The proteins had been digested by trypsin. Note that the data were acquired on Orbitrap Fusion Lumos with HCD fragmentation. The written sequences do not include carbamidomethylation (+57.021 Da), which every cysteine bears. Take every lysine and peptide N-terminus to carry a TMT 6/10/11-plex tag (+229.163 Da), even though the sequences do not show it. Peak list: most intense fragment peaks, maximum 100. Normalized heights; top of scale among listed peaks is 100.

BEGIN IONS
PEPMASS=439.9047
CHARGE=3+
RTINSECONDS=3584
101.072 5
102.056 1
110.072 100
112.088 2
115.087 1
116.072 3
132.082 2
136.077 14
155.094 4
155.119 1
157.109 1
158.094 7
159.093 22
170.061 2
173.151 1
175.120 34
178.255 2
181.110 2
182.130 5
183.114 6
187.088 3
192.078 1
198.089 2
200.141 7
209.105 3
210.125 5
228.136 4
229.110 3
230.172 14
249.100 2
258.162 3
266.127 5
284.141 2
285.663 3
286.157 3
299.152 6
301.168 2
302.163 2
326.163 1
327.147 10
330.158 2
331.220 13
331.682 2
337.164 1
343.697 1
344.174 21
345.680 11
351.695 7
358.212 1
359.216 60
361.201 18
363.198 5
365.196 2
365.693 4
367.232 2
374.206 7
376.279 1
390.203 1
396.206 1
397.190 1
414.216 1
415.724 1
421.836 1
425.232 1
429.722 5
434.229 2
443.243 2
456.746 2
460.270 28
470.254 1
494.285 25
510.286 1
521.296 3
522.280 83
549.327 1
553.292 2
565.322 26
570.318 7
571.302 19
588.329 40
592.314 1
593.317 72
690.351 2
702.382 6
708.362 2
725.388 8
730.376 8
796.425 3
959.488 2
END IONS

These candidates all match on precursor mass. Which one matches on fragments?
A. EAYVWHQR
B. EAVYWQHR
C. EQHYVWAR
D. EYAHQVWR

Chosen: D (EYAHQVWR).

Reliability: 0.99
Peaks accounted for:
| m/z | ion |
|---|---|
| 101.07 | imm Q |
| 102.06 | imm E |
| 110.07 | imm H |
| 112.09 | imm R-NH3 |
| 136.08 | imm Y |
| 157.11 | y(1)-H2O |
| 158.09 | y(1)-NH3 |
| 159.09 | imm W |
| 175.12 | y(1) |
| 181.11 | internal AH-CO |
| 200.14 | internal QV-CO |
| 209.11 | internal AH |
| 228.14 | internal QV |
| 230.17 | tag ion |
| 266.13 | internal HQ |
| 286.16 | y(4)-NH3 2+ |
| 331.22 | a(1) |
| 337.16 | internal AHQ |
| 344.17 | y(2)-NH3 |
| 359.22 | b(1) |
| 361.20 | y(2) |
| 363.20 | y(5) 2+ |
| 365.20 | internal HQV |
| 365.69 | b(4) 2+ |
| 390.20 | y(6)-NH3 2+ |
| 414.22 | internal QVW |
| 429.72 | b(5) 2+ |
| 434.23 | prec-NH3 3+ |
| 443.24 | y(3)-NH3 |
| 460.27 | y(3) |
| 470.25 | b(6)-H2O 2+ |
| 494.29 | a(2) |
| 522.28 | b(2) |
| 565.32 | a(3) |
| 570.32 | y(4)-H2O |
| 571.30 | y(4)-NH3 |
| 588.33 | y(4) |
| 593.32 | b(3) |
| 702.38 | a(4) |
| 708.36 | y(5)-NH3 |
| 725.39 | y(5) |
| 730.38 | b(4) |
| 796.43 | y(6) |
| 959.49 | y(7) |